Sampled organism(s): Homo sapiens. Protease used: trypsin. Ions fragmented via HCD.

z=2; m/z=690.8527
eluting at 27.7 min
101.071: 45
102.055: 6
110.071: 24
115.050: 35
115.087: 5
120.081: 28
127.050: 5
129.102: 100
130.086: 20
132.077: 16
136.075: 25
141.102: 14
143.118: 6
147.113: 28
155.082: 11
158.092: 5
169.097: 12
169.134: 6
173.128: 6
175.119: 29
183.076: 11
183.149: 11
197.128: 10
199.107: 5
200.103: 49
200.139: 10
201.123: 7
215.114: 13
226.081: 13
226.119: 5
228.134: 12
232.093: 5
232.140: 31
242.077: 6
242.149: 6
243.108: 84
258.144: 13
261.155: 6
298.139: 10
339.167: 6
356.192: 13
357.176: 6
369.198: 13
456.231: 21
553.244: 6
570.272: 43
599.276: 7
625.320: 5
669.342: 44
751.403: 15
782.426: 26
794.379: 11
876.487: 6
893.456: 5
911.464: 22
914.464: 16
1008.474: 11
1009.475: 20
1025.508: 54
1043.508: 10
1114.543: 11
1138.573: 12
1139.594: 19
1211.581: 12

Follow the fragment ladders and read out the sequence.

The 2+ precursor ion, m/z 690.8527, has neutral mass 1379.691 Da.

y series, reading in from the C-terminus, initial value water plus a proton (19.018):
y1 175.119: +156.101 = R
y2 232.140: +57.021 = G
y3 369.198: +137.058 = H
y4 456.231: +87.033 = S
y5 570.272: +114.041 = N
y6 669.342: +99.070 = V
y7 782.426: +113.084 = L/I
y8 911.464: +129.038 = E
y9 1025.508: +114.044 = N
From the last y ion to the intact peptide (MH+): 355.19 = a gap of unknown composition

b ions in order from the N-terminus, measured from a proton (1.007):
b? 115.050: +114.043 = perhaps N, or G + G
b? 243.108: +128.058 = Q
b? 356.192: +113.084 = L/I
b? 599.276: +243.084 = tentatively D + Q, or E + N, or G + W, order unknown

The steps fix [gap 114.043]QLNELVNSHGR, where a mass stands for residues that they leave open. L is written for L/I.

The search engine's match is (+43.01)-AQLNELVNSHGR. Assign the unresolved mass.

- (+43.01)-A: calculated 114.043, observed 114.043
The peptide's calculated mass is 1379.691 Da.

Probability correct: 99%
Fragment assignments:
mz,ion
101.071,immonium Q
102.055,immonium E
110.071,immonium H
115.050,b1
158.092,y1-NH3
175.119,y1
200.139,int(LN-CO)
215.114,a2
226.081,b2-NH3
228.134,int(LN)
232.140,y2
242.149,int(QL)
243.108,b2
339.167,b3-NH3
356.192,b3
357.176,int(LNE)
369.198,y3
456.231,y4
553.244,y5-NH3
570.272,y5
599.276,b5
625.320,y11-NH3(2+)
669.342,y6
782.426,y7
893.456,y8-H2O
911.464,y8
1008.474,y9-NH3
1025.508,y9